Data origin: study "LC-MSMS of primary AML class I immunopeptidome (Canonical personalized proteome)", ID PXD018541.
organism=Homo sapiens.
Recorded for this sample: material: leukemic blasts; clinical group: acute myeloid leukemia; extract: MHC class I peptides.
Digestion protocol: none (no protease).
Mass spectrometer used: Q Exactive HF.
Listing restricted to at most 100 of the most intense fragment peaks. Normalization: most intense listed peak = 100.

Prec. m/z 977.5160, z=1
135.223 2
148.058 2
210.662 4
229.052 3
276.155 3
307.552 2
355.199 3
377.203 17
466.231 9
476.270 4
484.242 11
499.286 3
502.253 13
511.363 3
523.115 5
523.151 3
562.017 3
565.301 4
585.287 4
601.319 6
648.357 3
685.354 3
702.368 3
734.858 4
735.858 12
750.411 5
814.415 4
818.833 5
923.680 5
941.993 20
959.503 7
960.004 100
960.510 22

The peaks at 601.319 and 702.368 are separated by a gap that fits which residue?
The step is 101.049; threonine (T) has residue mass 101.048 and matches it.

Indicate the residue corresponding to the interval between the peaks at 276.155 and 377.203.
The step is 101.048; threonine (T) has residue mass 101.048 and matches it.

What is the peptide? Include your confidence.
EVTTAVTEK
Match probability: 99%
Alternative assignments: -

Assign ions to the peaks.
- 276.155: y2
- 377.203: y3
- 476.270: y4
- 648.357: y6
- 502.253: b5
- 601.319: b6
- 702.368: b7
- 484.242: b5-H2O
- 959.503: precursor-H2O

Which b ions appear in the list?
b5, b6 and b7.

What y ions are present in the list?
y2, y3, y4 and y6.

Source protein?
Epidermal growth factor receptor substrate 15 (EPS15, P42566), residues 576 to 584.

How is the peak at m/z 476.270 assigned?
Peak m/z 476.270 -> y4: the last 4 residues (VTEK), charge 1+.